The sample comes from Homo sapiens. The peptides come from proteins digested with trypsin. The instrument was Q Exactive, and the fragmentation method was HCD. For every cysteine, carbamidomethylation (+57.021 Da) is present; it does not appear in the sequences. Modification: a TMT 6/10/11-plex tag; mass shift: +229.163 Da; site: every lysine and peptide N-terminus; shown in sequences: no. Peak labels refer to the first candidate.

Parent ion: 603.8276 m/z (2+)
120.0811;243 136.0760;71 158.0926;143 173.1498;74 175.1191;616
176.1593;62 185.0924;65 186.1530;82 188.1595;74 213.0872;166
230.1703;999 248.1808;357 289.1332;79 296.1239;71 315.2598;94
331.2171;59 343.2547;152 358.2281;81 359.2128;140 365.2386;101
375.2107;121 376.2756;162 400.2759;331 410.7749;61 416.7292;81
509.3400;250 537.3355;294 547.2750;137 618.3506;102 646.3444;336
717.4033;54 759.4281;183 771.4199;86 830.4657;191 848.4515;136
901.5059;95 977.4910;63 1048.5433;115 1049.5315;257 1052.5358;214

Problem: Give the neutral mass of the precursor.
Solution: 1205.641 Da, from (m/z − 1.00728) × 2.

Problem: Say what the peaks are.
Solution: 175.1191: y1, 717.4033: y7, 848.4515: y8, 359.2128: b1, 547.2750: b3, 646.3444: b4, 759.4281: b5, 830.4657: b6, 901.5059: b7, 158.0926: y1-NH3, 289.1332: y2-NH3, 331.2171: a1, 618.3506: a4, 230.1703: intact tag

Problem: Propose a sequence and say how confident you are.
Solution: EMGVIAAMR, probability 99%

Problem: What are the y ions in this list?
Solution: y1, y7 and y8.

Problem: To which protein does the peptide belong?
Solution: Cold shock domain-containing protein E1 (CSDE1, O75534), residues 349 to 357.